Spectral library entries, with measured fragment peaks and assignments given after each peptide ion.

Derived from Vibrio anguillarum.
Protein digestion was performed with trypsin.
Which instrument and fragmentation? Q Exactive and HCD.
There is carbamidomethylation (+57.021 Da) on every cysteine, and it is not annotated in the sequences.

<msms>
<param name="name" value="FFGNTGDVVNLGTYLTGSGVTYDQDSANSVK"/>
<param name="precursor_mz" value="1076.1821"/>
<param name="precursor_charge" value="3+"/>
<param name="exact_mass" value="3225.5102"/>
<msms>
<p mz="226.16" intensity="15"/>
<p mz="228.13" intensity="19" ann="int NL"/>
<p mz="230.11" intensity="17"/>
<p mz="237.12" intensity="50" ann="int TY-28"/>
<p mz="244.09" intensity="19" ann="int DQ"/>
<p mz="244.17" intensity="76"/>
<p mz="246.18" intensity="22" ann="y2"/>
<p mz="249.16" intensity="17" ann="int YL-28"/>
<p mz="254.15" intensity="22"/>
<p mz="258.15" intensity="16" ann="int GVT"/>
<p mz="265.12" intensity="23" ann="int TY"/>
<p mz="267.15" intensity="65" ann="a2"/>
<p mz="273.12" intensity="18" ann="int GNT"/>
<p mz="273.16" intensity="14"/>
<p mz="277.16" intensity="14" ann="int YL"/>
<p mz="285.12" intensity="16"/>
<p mz="286.18" intensity="59"/>
<p mz="295.14" intensity="35" ann="b2"/>
<p mz="301.15" intensity="12" ann="int NSV"/>
<p mz="304.13" intensity="25"/>
<p mz="319.14" intensity="12" ann="int FGN"/>
<p mz="328.19" intensity="12"/>
<p mz="333.21" intensity="35" ann="y3"/>
<p mz="351.17" intensity="14"/>
<p mz="359.12" intensity="12" ann="int DQD"/>
<p mz="368.19" intensity="20"/>
<p mz="374.20" intensity="14"/>
<p mz="384.19" intensity="12"/>
<p mz="402.20" intensity="19"/>
<p mz="428.14" intensity="11"/>
<p mz="430.23" intensity="14" ann="y4-17"/>
<p mz="447.26" intensity="44" ann="y4"/>
<p mz="518.29" intensity="22" ann="y5"/>
<p mz="536.27" intensity="12"/>
<p mz="567.26" intensity="12" ann="b5"/>
<p mz="582.79" intensity="13"/>
<p mz="605.33" intensity="77" ann="y6"/>
<p mz="628.28" intensity="13"/>
<p mz="652.82" intensity="16"/>
<p mz="720.35" intensity="46" ann="y7"/>
<p mz="722.28" intensity="11" ann="b7-17"/>
<p mz="734.35" intensity="22"/>
<p mz="739.31" intensity="14" ann="b7"/>
<p mz="820.36" intensity="14" ann="b8-18"/>
<p mz="821.35" intensity="30" ann="b8-17"/>
<p mz="831.39" intensity="24" ann="y8-17"/>
<p mz="838.38" intensity="13" ann="b8"/>
<p mz="848.41" intensity="38" ann="y8"/>
<p mz="897.38" intensity="13"/>
<p mz="920.42" intensity="23" ann="b9-17"/>
<p mz="937.45" intensity="17" ann="b9"/>
<p mz="963.44" intensity="67" ann="y9"/>
<p mz="1012.40" intensity="58"/>
<p mz="1051.49" intensity="15" ann="b10"/>
<p mz="1126.50" intensity="64" ann="y10"/>
<p mz="1164.57" intensity="16" ann="b11"/>
<p mz="1227.55" intensity="100" ann="y11"/>
<p mz="1255.56" intensity="34"/>
<p mz="1304.63" intensity="26" ann="b13-18"/>
<p mz="1305.63" intensity="26" ann="b13-18 iso1"/>
<p mz="1327.62" intensity="14"/>
<p mz="1383.64" intensity="31" ann="y13"/>
<p mz="1527.70" intensity="27" ann="y15"/>
<p mz="1628.74" intensity="19" ann="y16"/>
</msms>
</msms>
Confidence: 0.99

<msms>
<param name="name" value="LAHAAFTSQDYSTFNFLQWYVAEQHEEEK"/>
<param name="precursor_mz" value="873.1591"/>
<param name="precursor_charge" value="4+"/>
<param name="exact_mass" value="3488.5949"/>
<msms>
<p mz="242.15" intensity="36" ann="int LQ"/>
<p mz="244.09" intensity="50" ann="int QD"/>
<p mz="245.09" intensity="15"/>
<p mz="249.12" intensity="28" ann="int FT"/>
<p mz="251.10" intensity="71" ann="int YS"/>
<p mz="258.15" intensity="18" ann="y2-18"/>
<p mz="262.12" intensity="100" ann="int FN"/>
<p mz="262.13" intensity="11"/>
<p mz="267.11" intensity="11" ann="int HE"/>
<p mz="276.16" intensity="23" ann="y2"/>
<p mz="280.14" intensity="27" ann="int AHA"/>
<p mz="297.16" intensity="14"/>
<p mz="298.10" intensity="17"/>
<p mz="304.18" intensity="16" ann="b3-18"/>
<p mz="308.14" intensity="19"/>
<p mz="314.10" intensity="38"/>
<p mz="314.14" intensity="15"/>
<p mz="322.16" intensity="17" ann="int WY-28"/>
<p mz="322.19" intensity="83" ann="b3"/>
<p mz="331.12" intensity="49" ann="int SQD"/>
<p mz="350.15" intensity="14" ann="int WY"/>
<p mz="351.18" intensity="18" ann="int AHAA"/>
<p mz="363.17" intensity="23" ann="int TFN"/>
<p mz="365.23" intensity="11" ann="a4"/>
<p mz="375.20" intensity="29" ann="int NFL"/>
<p mz="379.17" intensity="13"/>
<p mz="382.20" intensity="15"/>
<p mz="389.22" intensity="15" ann="int FLQ"/>
<p mz="393.22" intensity="70" ann="b4"/>
<p mz="405.20" intensity="13" ann="y3"/>
<p mz="409.19" intensity="37" ann="int FNF"/>
<p mz="427.21" intensity="13" ann="int HAAF"/>
<p mz="436.27" intensity="13" ann="a5"/>
<p mz="443.18" intensity="8"/>
<p mz="464.26" intensity="92" ann="b5"/>
<p mz="477.25" intensity="16"/>
<p mz="503.26" intensity="14" ann="int NFLQ"/>
<p mz="510.24" intensity="19"/>
<p mz="521.75" intensity="20" ann="b10^2"/>
<p mz="525.19" intensity="8" ann="int HEEE"/>
<p mz="534.24" intensity="25" ann="y4"/>
<p mz="561.25" intensity="14"/>
<p mz="562.25" intensity="15"/>
<p mz="566.31" intensity="13"/>
<p mz="583.34" intensity="13" ann="a6"/>
<p mz="595.30" intensity="26"/>
<p mz="611.33" intensity="60" ann="b6"/>
<p mz="631.29" intensity="13" ann="y10^2"/>
<p mz="671.30" intensity="49" ann="y5"/>
<p mz="694.37" intensity="33" ann="b7-18"/>
<p mz="712.38" intensity="46" ann="b7"/>
<p mz="763.39" intensity="14"/>
<p mz="769.86" intensity="17"/>
<p mz="781.40" intensity="12" ann="b8-18"/>
<p mz="799.36" intensity="16" ann="y6"/>
<p mz="799.42" intensity="10"/>
<p mz="928.40" intensity="29" ann="y7"/>
<p mz="980.96" intensity="13"/>
<p mz="999.44" intensity="73" ann="y8"/>
<p mz="1042.50" intensity="59" ann="b10"/>
<p mz="1098.51" intensity="48" ann="y9"/>
<p mz="1261.57" intensity="52" ann="y10"/>
<p mz="1447.65" intensity="32" ann="y11"/>
<p mz="1575.71" intensity="15" ann="y12"/>
</msms>
</msms>
Confidence: 0.99

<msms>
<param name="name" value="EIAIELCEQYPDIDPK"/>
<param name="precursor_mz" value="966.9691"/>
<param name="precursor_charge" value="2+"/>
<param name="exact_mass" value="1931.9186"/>
<msms>
<p mz="133.04" intensity="8" ann="imm. C(cam)"/>
<p mz="136.08" intensity="9" ann="imm. Y"/>
<p mz="147.11" intensity="13" ann="y1"/>
<p mz="157.13" intensity="23" ann="int IA-28"/>
<p mz="169.13" intensity="3"/>
<p mz="170.12" intensity="3"/>
<p mz="175.12" intensity="5"/>
<p mz="185.09" intensity="4" ann="int PD-28"/>
<p mz="185.13" intensity="18" ann="int IA"/>
<p mz="197.13" intensity="13"/>
<p mz="199.07" intensity="4"/>
<p mz="207.11" intensity="5"/>
<p mz="213.09" intensity="12" ann="int PD"/>
<p mz="215.14" intensity="49" ann="a2"/>
<p mz="225.12" intensity="8" ann="b2-18"/>
<p mz="226.16" intensity="13" ann="y2-18"/>
<p mz="228.13" intensity="3"/>
<p mz="235.11" intensity="3"/>
<p mz="243.13" intensity="46" ann="b2"/>
<p mz="244.17" intensity="100" ann="y2"/>
<p mz="246.16" intensity="3"/>
<p mz="259.09" intensity="3"/>
<p mz="268.17" intensity="6"/>
<p mz="274.12" intensity="7" ann="int LC"/>
<p mz="290.08" intensity="11" ann="int CE"/>
<p mz="296.16" intensity="24" ann="b3-18"/>
<p mz="307.11" intensity="3"/>
<p mz="314.17" intensity="53" ann="b3"/>
<p mz="326.17" intensity="6" ann="int PDI"/>
<p mz="354.17" intensity="3"/>
<p mz="356.22" intensity="3" ann="int IEL"/>
<p mz="359.19" intensity="9" ann="y3"/>
<p mz="372.18" intensity="5"/>
<p mz="381.25" intensity="10"/>
<p mz="385.15" intensity="5" ann="int ELC-18"/>
<p mz="388.23" intensity="4"/>
<p mz="399.26" intensity="6" ann="a4"/>
<p mz="403.16" intensity="7" ann="int ELC"/>
<p mz="409.24" intensity="6" ann="b4-18"/>
<p mz="418.14" intensity="15" ann="int CEQ"/>
<p mz="427.26" intensity="9" ann="b4"/>
<p mz="441.20" intensity="38" ann="int PDID"/>
<p mz="443.14" intensity="14"/>
<p mz="443.21" intensity="7"/>
<p mz="472.28" intensity="9" ann="y4"/>
<p mz="478.27" intensity="3"/>
<p mz="514.20" intensity="3"/>
<p mz="528.23" intensity="3"/>
<p mz="538.29" intensity="6" ann="b5-18"/>
<p mz="556.23" intensity="4"/>
<p mz="556.30" intensity="7" ann="b5"/>
<p mz="581.20" intensity="8" ann="int CEQY"/>
<p mz="604.26" intensity="12"/>
<p mz="639.26" intensity="4"/>
<p mz="657.27" intensity="3"/>
<p mz="684.36" intensity="20" ann="y6"/>
<p mz="694.29" intensity="3"/>
<p mz="696.28" intensity="6"/>
<p mz="847.42" intensity="7" ann="y7"/>
<p mz="1020.50" intensity="4"/>
<p mz="1107.53" intensity="9"/>
<p mz="1264.55" intensity="3" ann="y10"/>
<p mz="1265.55" intensity="3" ann="y10 iso1"/>
<p mz="1277.64" intensity="3"/>
</msms>
</msms>
Confidence: 0.99